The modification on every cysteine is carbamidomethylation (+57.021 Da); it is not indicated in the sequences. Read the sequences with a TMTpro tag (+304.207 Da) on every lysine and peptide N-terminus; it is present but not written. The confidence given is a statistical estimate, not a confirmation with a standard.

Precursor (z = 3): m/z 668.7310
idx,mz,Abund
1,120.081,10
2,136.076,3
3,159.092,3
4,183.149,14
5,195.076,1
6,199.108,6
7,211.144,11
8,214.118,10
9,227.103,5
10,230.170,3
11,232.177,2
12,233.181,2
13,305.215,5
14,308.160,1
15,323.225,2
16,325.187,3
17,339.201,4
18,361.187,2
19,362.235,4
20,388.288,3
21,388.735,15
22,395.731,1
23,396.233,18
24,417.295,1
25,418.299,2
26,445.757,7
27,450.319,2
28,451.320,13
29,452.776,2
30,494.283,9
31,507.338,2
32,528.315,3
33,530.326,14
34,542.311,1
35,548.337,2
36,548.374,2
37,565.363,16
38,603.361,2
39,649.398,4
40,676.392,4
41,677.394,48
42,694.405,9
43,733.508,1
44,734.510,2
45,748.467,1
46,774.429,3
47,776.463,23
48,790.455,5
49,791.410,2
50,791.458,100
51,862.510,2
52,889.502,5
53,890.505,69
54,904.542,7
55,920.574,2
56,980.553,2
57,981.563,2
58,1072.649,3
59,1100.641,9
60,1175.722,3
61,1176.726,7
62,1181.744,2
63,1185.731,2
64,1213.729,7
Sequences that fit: {"GPAFVNPLIPENK": 0.99}
Monoisotopic mass: 2003.1701 Da; Error: +0.5 ppm; Bond coverage: 10 of 12; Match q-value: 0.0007; Measured neutral mass: 2003.171 Da
Ion assignments: 451.320 is y1, 565.363 is y2, 694.405 is y3, 791.458 is y4, 396.233 is y4²⁺, 904.542 is y5, 452.776 is y5²⁺, 362.235 is b1, 530.326 is b3, 677.394 is b4, 776.463 is b5, 890.505 is b6, 1100.641 is b8, 1213.729 is b9, 548.337 is y2-NH3, 676.392 is y3-H2O, 774.429 is y4-NH3, 649.398 is a4, 748.467 is a5, 862.510 is a6, 1072.649 is a8, 1185.731 is a9, 183.149 is int PL-CO, 199.108 is int PE-CO, 211.144 is int PL, 214.118 is int VN, 227.103 is int PE, 325.187 is int NPL, 361.187 is int FVN, 120.081 is immonium F, 305.215 is intact tag

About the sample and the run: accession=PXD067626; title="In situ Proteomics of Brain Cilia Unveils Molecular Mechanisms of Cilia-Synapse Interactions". Sample species: Mus musculus. The sample: extract: streptavidin-enriched biotinylated proteins; fraction: fraction 10. Cleavage enzyme: trypsin. Spectra were acquired by HCD fragmentation.